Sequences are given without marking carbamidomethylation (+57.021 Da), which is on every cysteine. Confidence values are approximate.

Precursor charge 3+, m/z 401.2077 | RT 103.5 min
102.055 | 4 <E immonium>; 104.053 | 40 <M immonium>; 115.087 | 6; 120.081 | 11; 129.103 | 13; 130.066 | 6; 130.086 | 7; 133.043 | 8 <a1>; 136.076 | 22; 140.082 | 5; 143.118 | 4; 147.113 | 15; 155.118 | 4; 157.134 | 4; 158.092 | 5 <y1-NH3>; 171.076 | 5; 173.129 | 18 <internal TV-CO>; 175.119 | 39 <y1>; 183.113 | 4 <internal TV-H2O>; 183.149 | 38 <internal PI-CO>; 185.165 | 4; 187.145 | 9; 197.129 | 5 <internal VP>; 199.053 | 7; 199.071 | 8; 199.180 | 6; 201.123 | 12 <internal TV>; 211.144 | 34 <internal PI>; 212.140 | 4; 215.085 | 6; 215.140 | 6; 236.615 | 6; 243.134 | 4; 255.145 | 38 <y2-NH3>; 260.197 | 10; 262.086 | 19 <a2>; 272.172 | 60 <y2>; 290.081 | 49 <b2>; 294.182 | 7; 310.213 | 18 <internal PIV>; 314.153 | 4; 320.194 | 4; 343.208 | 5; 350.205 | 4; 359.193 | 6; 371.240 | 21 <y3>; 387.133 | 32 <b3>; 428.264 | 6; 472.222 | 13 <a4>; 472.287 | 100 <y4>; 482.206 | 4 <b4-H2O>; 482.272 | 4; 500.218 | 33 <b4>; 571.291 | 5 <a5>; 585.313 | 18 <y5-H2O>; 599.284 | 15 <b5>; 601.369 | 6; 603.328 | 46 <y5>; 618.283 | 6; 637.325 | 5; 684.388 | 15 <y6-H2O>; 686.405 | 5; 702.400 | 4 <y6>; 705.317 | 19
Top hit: CEPIVMTVPR - secure
Modifications: only the fixed ones
Formula: C51H88N14O15S2
Monoisotopic mass: 1200.5995 Da
Error: +1.5 ppm
Explained intensity: 73%
Protein's organism: Homo sapiens
Residues whose order the peaks leave open: C1-E2

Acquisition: Sample: Homo sapiens. Experimental condition: material: colorectal tissue, microdissected cells (FFPE); clinical group: adenoma. Cleavage enzyme: trypsin. Fragmentation: HCD.